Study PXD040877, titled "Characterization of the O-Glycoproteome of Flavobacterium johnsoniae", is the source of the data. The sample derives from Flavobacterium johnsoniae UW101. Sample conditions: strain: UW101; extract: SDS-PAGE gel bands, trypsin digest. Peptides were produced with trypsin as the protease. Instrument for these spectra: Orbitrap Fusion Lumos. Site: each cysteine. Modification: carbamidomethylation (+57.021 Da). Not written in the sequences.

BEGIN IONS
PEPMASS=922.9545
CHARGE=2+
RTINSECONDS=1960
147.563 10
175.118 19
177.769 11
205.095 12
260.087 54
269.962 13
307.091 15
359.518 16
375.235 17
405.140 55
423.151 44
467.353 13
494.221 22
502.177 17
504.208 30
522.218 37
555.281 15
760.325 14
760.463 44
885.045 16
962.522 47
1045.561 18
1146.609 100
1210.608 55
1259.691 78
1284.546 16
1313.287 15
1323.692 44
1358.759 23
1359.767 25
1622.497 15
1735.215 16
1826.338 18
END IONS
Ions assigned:
175.12 y1
375.24 y3
760.46 y7
962.52 y9
555.28 y10²⁺
1210.61 y11
1323.69 y12
260.09 b3
423.15 b4
522.22 b5
1045.56 y10-CH4SO
1146.61 y11-CH4SO
1259.69 y12-CH4SO
1358.76 y13-CH4SO
405.14 b4-H2O
504.21 b5-H2O
494.22 a5
1359.77 y13-CH4SO+i
Putative IDs: {"DGSYVITM[Oxidation]SDGSKLTVR": "99%"}
Modifications: oxidation on M8; Chemical formula: C77H129N21O29S; Precursor error: -2.2 ppm; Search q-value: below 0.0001; Protein match: PKD domain containing protein (Fjoh_1873, A5FIR6); Precursor neutral mass: 1843.894 Da; Order not shown by the fragments: D1-S3, S9-D10, G11-L14, T15-V16